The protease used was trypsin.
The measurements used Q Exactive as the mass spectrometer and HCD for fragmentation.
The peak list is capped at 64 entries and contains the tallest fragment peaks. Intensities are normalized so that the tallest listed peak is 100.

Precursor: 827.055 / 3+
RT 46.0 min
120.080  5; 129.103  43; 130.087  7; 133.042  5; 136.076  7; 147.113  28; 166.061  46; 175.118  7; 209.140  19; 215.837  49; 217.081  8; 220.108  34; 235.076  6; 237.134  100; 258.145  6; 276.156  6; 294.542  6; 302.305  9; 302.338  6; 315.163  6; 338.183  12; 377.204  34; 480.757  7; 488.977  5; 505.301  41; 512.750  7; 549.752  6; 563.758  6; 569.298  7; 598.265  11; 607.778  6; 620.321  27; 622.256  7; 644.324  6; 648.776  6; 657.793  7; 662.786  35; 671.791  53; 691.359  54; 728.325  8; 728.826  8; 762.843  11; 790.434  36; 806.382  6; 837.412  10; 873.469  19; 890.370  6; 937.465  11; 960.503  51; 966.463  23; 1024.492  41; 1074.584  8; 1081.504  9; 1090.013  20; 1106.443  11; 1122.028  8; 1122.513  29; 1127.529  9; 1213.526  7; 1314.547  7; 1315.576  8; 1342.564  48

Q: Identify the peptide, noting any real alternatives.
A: VHTVRDEEC(cam)SELSM(ox)VADKTEK 99%

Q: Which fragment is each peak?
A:
y1 147.11
y2 276.16
y3 377.20
y4 505.30
y5 620.32
y6 691.36
y7 790.43
y8 937.47
y9 1024.49
y9++ 512.75
y10++ 569.30
y19++ 1122.03
b2 237.13
b3 338.18
b7 837.41
b8 966.46
b9++ 563.76
b10 1213.53
b11 1342.56
b11++ 671.79
b12++ 728.33
y1-H2O 129.10
y1-NH3 130.09
y2-H2O 258.15
y8-CH4SO 873.47
y9-CH4SO 960.50
y19-CH4SO++ 1090.01
b10-H2O++ 598.27
b11-H2O++ 662.79
b13-H2O++ 762.84
a2 209.14
SE internal 217.08
SM(ox) internal 235.08
ADK internal 315.16
C(cam) immonium 133.04
b12++ 13C 728.83

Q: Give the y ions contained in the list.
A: y1, y2, y3, y4, y5, y6, y7, y8, y9, y10 and y19.

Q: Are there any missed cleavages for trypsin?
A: The enzyme failed to cut after R5 and K18, giving a count of 2.

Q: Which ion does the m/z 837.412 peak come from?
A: m/z 837.412 is labelled b7, which refers to the first 7 residues (VHTVRDE), charge 1+.